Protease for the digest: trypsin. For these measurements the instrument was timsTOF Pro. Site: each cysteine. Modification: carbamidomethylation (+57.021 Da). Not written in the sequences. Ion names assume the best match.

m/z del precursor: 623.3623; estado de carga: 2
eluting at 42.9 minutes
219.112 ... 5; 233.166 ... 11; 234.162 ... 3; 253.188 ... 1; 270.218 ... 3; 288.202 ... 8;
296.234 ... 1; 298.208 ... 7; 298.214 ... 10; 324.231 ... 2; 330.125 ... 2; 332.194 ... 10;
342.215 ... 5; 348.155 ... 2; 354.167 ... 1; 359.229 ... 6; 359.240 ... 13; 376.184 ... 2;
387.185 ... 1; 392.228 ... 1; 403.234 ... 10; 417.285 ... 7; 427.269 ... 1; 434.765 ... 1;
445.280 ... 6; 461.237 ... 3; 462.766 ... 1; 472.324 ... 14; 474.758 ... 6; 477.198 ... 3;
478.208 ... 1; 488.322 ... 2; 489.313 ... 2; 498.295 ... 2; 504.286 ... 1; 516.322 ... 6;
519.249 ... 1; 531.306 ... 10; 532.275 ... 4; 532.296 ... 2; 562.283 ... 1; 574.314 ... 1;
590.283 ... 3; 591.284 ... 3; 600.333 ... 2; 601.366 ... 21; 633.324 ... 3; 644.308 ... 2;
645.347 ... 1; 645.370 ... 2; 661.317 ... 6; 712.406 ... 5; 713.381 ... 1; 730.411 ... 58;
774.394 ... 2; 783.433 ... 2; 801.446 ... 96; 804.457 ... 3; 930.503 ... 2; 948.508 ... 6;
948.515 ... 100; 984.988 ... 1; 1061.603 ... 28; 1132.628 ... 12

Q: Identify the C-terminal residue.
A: R = arginine.

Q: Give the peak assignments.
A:
288.202: y(2)
359.240: y(3)
472.324: y(4)
601.366: y(5)
730.411: y(6)
801.446: y(7)
948.515: y(8)
474.758: y(8)²⁺
1061.603: y(9)
531.306: y(9)²⁺
1132.628: y(10)
298.214: b(3)
445.280: b(4)
516.322: b(5)
645.370: b(6)
774.394: b(7)
342.215: y(3)-NH3
712.406: y(6)-H2O
713.381: y(6)-NH3
783.433: y(7)-H2O
392.228: y(7)-H2O²⁺
930.503: y(8)-H2O
427.269: b(4)-H2O
270.218: a(3)
417.285: a(4)
488.322: a(5)
219.112: internal FA
332.194: internal AIF
348.155: internal FAE
403.234: internal AIFA
461.237: internal IFAE
477.198: internal FAEE

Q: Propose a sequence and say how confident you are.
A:
- LAIFAEEIALR 99%